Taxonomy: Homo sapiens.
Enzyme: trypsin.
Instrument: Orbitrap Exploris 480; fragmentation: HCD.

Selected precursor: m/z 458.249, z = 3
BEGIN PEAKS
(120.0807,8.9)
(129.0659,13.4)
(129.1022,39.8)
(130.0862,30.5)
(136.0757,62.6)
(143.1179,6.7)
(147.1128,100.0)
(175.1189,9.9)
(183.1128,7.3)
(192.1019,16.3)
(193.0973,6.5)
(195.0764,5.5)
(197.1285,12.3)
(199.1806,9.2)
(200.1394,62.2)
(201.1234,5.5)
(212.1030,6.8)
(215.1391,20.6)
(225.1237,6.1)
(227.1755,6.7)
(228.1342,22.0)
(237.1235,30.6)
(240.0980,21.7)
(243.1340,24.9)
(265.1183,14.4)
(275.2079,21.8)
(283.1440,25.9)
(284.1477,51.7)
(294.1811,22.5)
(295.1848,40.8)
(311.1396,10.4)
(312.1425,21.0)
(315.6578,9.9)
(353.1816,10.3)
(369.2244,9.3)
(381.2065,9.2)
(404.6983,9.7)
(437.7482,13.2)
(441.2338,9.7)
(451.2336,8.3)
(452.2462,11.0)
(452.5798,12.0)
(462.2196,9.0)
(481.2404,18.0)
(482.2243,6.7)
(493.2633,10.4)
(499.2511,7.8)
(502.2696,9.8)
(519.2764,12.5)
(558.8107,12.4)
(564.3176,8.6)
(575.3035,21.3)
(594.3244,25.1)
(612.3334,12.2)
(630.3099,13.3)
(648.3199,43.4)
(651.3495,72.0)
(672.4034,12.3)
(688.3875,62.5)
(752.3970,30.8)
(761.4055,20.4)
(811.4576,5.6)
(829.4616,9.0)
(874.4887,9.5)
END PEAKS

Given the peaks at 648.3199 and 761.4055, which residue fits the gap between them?
Measured gap 113.0856 versus residue mass 113.0841: a match to leucine or isoleucine (L/I).

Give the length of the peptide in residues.
Length: 11 residues.

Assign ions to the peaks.
  147.1128 y1
  275.2079 y2
  519.2764 y4
  648.3199 y5
  761.4055 y6
  381.2065 y6^2
  874.4887 y7
  437.7482 y7^2
  502.2696 y8^2
  558.8107 y9^2
  499.2511 b4
  612.3334 b5
  129.1022 y1-H2O
  130.0862 y1-NH3
  630.3099 y5-H2O
  315.6578 y5-H2O^2
  493.2633 y8-H2O^2
  240.0980 b2-NH3
  353.1816 b3-NH3
  481.2404 b4-H2O
  482.2243 b4-NH3
  594.3244 b5-H2O
  452.2462 precursor-H2O^3
  452.5798 precursor-H2O^3 iso1

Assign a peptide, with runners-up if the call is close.
QQLELLEEDKK
How sure: 99%

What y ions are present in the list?
y1, y2, y4, y5, y6, y7, y8 and y9.

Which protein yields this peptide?
Shootin-1 (SHTN1, A0MZ66), residues 308 to 318.

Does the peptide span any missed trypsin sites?
Missed sites: 1, after K10.

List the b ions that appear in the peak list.
b4 and b5.